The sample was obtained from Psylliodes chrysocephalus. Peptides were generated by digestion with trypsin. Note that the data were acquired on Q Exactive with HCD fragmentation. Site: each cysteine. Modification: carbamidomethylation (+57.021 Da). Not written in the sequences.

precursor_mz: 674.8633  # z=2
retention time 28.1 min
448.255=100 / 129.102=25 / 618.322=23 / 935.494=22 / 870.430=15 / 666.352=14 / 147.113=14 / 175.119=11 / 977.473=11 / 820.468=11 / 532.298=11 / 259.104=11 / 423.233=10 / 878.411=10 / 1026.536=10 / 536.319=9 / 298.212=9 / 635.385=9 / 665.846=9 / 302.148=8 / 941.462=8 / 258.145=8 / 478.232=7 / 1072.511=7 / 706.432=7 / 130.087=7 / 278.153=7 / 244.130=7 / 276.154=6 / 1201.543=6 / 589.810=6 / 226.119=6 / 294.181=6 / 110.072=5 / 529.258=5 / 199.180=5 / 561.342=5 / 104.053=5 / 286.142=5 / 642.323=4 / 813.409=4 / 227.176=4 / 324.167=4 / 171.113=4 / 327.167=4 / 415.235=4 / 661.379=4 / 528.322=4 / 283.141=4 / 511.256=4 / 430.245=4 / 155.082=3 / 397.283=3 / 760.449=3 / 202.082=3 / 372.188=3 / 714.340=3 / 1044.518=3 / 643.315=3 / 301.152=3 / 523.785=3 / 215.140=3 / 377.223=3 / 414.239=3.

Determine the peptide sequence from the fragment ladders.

Neutral precursor mass: 1347.712 Da, from m/z 674.8633 at charge 2+.

Stepping through the y ions from the C-terminus, beginning from water plus a proton (19.018):
y1 175.119: +156.101 = R
y3 423.233: +248.114 = a mass that would fit F + T
y4 536.319: +113.086 = L/I
y5 635.385: +99.066 = V
y6 706.432: +71.047 = A
y7 820.468: +114.036 = N
y8 935.494: +115.026 = D
Taking the last y ion from MH+ leaves 413.23 = an unread stretch

In the b series, reading runs from the N-terminus and begins at a proton (1.007):
b2 171.113: +170.106 = a mass that would fit A + V, or G + L/I
b3 286.142: +115.029 = D
b4 414.239: +128.097 = K
b5 529.258: +115.019 = D
b7 714.340: +185.082 = a mass that would fit A + N, or G + Q
b8 813.409: +99.069 = V

Together the steps give {170.106}DKDNAVL{248.114}R, with each open stretch written as its mass. Mass does not tell L from I, so L stands for either.

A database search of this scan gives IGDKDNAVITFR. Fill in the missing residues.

IG weighs 170.106, for the gap of 170.106.
TF weighs 248.116, for the gap of 248.114.
Whole peptide: calculated 1347.715 Da, measured 1347.712.

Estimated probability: 99%
Interpreted peaks:
- 171.113: b2
- 175.119: y1
- 258.145: a3
- 286.142: b3
- 301.152: internal GDK
- 414.239: b4
- 423.233: y3
- 511.256: b5-H2O
- 523.785: y9-NH3++
- 529.258: b5
- 532.298: y9++
- 536.319: y4
- 589.810: y10++
- 618.322: y11++
- 635.385: y5
- 666.352: precursor-NH3++
- 706.432: y6
- 714.340: b7
- 813.409: b8
- 820.468: y7
- 935.494: y8